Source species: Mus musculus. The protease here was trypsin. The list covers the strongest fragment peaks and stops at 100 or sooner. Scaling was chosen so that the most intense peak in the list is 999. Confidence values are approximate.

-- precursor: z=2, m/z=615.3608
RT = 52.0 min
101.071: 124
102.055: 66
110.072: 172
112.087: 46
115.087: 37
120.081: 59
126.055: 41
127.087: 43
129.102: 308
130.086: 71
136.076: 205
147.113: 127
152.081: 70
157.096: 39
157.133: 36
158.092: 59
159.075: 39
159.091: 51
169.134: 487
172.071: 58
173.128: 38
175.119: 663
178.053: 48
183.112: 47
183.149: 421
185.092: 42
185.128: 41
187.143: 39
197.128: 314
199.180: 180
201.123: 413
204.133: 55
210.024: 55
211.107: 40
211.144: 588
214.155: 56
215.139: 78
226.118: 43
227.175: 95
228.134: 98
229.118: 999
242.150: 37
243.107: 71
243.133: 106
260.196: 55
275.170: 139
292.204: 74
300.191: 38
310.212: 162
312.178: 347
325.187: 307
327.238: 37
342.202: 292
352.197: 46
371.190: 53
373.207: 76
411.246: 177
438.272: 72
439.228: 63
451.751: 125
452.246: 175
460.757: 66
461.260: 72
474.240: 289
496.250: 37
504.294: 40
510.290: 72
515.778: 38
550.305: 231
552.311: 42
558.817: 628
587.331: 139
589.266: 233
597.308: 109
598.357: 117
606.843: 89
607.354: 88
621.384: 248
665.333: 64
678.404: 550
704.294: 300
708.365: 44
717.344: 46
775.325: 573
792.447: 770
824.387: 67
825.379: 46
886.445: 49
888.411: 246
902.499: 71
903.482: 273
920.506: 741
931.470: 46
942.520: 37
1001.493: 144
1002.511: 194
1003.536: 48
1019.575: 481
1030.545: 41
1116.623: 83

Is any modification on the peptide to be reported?
No, none.

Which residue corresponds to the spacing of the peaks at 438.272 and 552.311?
That is a gap of 114.039, so it matches asparagine (N) (residue mass 114.043).

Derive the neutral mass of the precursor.
Using (m/z − 1.00728) × 2, the mass is 1228.707 Da.

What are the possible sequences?
* LPVQNGPIVHR (almost certain)

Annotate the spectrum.
imm Q 101.071, imm H 110.072, imm R-17 112.087, y1-17 158.092, internal-PV-28 169.134, internal-NG 172.071, y1 175.119, a2 183.149, internal-PV 197.128, b2 211.144, internal-VQ 228.134, internal-QN 243.107, b3-18 292.204, b3 310.212, y2 312.178, internal-PVQ 325.187, y3 411.246, b4 438.272, internal-PVQN 439.228, y8-17(2+) 452.246, y8(2+) 460.757, y8(2+)+i 461.260, internal-PVQNG 496.250, y9(2+) 510.290, y10-17(2+) 550.305, b5 552.311, y10(2+) 558.817, p-17(2+) 606.843, y5 621.384, y6 678.404, y7 792.447, y8-17 903.482, y8 920.506, y9 1019.575, y10 1116.623

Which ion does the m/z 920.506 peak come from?
m/z 920.506 is due to y8, that is, the last 8 residues (QNGPIVHR), charge 1+.

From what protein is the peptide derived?
Synaptojanin-2-binding protein (Synj2bp, Q9D6K5), residues 100 to 110.

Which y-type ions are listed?
y1, y2, y3, y5, y6, y7, y8, y9 and y10.